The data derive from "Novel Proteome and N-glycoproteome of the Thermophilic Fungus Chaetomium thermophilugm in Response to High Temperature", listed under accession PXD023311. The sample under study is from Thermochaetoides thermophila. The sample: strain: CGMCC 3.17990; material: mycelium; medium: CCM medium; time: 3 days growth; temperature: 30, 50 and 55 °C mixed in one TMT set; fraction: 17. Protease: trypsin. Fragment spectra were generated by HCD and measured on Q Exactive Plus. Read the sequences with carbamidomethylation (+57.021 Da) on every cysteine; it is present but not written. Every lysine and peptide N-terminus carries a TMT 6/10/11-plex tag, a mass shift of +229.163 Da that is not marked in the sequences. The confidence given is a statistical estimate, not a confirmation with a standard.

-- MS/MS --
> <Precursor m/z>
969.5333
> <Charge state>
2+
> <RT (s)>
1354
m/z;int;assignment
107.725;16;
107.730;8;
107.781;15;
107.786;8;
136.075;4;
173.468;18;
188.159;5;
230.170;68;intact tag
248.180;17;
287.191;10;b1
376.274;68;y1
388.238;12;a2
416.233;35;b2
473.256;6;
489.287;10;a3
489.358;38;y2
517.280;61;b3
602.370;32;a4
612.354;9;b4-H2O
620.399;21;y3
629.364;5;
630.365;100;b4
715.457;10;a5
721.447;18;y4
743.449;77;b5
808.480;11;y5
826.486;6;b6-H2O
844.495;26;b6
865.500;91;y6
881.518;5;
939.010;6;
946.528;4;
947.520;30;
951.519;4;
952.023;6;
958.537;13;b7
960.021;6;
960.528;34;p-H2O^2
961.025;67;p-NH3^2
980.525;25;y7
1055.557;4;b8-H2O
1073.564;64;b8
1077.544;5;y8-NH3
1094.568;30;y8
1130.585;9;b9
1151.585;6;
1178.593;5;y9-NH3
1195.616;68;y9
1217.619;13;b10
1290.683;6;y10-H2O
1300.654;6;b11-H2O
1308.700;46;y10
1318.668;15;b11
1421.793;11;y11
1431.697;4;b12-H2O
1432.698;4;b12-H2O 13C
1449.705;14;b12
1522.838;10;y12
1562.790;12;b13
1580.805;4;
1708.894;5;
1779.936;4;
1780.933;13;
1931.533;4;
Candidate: GETIITNDGSTMLK, 0.99
Modified residues: only the fixed ones
Formula: C77[13C]8H146N18[15N]2O28S
Calculated mass: 1937.0545 Da
Precursor error: -1.3 ppm
Protein match: T-complex protein 1 subunit delta (CTHT_0054460, G0SBR0)
Measured neutral mass: 1937.052 Da
Order not shown by the fragments: none